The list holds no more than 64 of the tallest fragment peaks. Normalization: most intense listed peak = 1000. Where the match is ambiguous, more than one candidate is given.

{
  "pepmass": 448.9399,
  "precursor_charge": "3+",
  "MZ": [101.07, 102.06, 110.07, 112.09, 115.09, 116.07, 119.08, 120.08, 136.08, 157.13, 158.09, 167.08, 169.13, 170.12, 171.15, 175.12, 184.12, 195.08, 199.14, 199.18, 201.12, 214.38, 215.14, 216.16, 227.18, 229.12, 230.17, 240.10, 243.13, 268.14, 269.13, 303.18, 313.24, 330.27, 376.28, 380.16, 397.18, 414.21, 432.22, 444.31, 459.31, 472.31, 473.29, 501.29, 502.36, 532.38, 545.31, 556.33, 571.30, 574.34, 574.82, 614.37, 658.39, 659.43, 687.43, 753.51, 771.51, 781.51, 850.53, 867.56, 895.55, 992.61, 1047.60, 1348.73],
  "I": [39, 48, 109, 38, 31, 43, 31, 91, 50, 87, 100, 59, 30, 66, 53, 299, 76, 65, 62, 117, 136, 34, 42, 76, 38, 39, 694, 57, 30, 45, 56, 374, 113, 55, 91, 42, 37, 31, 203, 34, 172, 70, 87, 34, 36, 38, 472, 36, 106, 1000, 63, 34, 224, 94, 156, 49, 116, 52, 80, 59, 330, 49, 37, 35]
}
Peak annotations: 175.12 = y1 +R; 303.18 = y2 +Q; 432.22 = y3 +E; 545.31 = y4 +I; 658.39 = y5 +I; 459.31 = b2 +TK[TMT6plex]; 574.34 = b3 +D; 687.43 = b4 +L; 158.09 = y1-NH3; 414.21 = y3-H2O; 556.33 = b3-H2O; 659.43 = a4; 199.18 = int LI-CO; 201.12 = int DL-CO; 215.14 = int IE-CO; 227.18 = int LI; 229.12 = int DL; 243.13 = int IE; 473.29 = int K[TMT6plex]D; 101.07 = immonium Q; 102.06 = immonium E; 112.09 = immonium R-NH3; 230.17 = tag ion
Proposed peptide: TK[TMT6plex]DLIIEQR
Confidence: 0.99
Alternative assignments: -
Calculated monoisotopic mass: 1343.7976 Da
Bond coverage: 7 of 8
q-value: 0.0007
Taxon: Homo sapiens

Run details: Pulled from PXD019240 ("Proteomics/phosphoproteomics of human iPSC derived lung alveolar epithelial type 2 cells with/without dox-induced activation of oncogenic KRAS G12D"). Taxon: Homo sapiens. Sample details: strain: iPSC line with NKX2-1 GFP and SFTPC tdTomato reporters; material: iPSC-derived alveolar epithelial type 2 cells; genotype: doxycycline-inducible KRAS G12D in AAVS1; extract: whole proteome; tmt mix: doxycycline vs vehicle. The proteins underwent trypsin digestion. These spectra were measured on Q Exactive HF-X. Peaks come from MaxQuant's processed lists, in which most multiply charged fragments are given as 1+.